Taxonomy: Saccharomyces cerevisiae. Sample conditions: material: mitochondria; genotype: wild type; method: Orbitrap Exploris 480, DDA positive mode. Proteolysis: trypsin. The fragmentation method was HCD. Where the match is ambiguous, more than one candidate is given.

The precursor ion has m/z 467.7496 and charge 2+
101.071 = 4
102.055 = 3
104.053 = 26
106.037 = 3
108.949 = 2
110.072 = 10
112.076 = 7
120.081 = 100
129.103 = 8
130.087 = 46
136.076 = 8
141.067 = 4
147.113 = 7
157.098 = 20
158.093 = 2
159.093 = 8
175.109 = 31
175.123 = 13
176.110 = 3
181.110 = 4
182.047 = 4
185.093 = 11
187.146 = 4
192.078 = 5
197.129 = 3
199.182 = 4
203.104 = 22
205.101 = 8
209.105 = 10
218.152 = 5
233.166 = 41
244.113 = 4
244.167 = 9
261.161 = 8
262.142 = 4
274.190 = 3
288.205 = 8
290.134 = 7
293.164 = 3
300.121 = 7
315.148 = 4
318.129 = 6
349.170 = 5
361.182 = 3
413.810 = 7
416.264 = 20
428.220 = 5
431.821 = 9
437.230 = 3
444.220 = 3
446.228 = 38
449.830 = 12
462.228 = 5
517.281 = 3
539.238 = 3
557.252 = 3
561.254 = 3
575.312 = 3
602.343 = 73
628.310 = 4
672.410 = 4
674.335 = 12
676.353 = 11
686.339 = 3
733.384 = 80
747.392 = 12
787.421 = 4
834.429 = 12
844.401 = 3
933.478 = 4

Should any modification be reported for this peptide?
No reportable modification.

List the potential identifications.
{"FLLDPSDK": "99%"}

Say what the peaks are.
{"immonium F": 120.081, "y1-H2O": 129.103, "y1-NH3": 130.087, "y1": 147.113, "a2": 233.166, "b2": 261.161, "y2": 262.142, "internal DPS": 300.121, "y3": 349.170, "y4-H2O": 428.220, "y4": 446.228, "y5": 561.254, "y6": 674.335, "y7": 787.421}
Probable second peptide in the scan: TTMWQIR (2+, m/z 468.24): b2 203.104, y2 288.205, y3 416.264, y4 602.343, y5 733.384, y6 834.429